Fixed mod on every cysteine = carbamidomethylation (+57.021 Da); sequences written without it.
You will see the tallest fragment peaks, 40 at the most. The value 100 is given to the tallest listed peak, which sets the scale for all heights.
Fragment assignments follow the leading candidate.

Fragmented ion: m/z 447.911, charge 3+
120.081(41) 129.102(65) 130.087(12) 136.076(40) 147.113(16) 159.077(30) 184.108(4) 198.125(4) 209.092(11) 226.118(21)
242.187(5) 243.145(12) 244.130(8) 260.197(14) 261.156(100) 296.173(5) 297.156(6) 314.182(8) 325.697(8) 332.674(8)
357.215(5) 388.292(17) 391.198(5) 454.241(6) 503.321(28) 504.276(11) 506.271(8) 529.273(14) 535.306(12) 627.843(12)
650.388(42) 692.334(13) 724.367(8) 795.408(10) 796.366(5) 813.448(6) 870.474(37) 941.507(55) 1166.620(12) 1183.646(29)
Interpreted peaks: 129.102 -> y1-H2O+ | 941.507 -> y8+ | 650.388 -> y5+ | 120.081 -> immonium F | 136.076 -> immonium Y | 870.474 -> y7+ | 159.077 -> b2+ | 1183.646 -> y10+ | 503.321 -> y4+ | 388.292 -> y3+ | 147.113 -> y1+ | 260.197 -> y2+ | 529.273 -> b6+ | 692.334 -> b7+ | 243.145 -> internal-NK | 535.306 -> y9++ | 627.843 -> y11++ | 1166.620 -> y10-NH3+ | 130.087 -> y1-NH3+ | 325.697 -> y5++ | 314.182 -> internal-ANK | 244.130 -> internal-DK | 813.448 -> y6+ | 454.241 -> b5-H2O+ | 391.198 -> internal-FDK | 357.215 -> internal-DKL | 242.187 -> y2-H2O+
Best hit: SANKAGYFDKLK
Conf.: 0.99
PTMs: none | Monoisotopic mass: 1340.7089 Da | Share of listed intensity explained: 73% | Cleavages seen: 11 of 11 | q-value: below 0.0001 | Organism: Sordaria macrospora | Order not fixed by the main ion series: none

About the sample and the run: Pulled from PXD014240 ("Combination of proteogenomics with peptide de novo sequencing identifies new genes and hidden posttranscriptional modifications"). Sample: Sordaria macrospora. Protease: trypsin.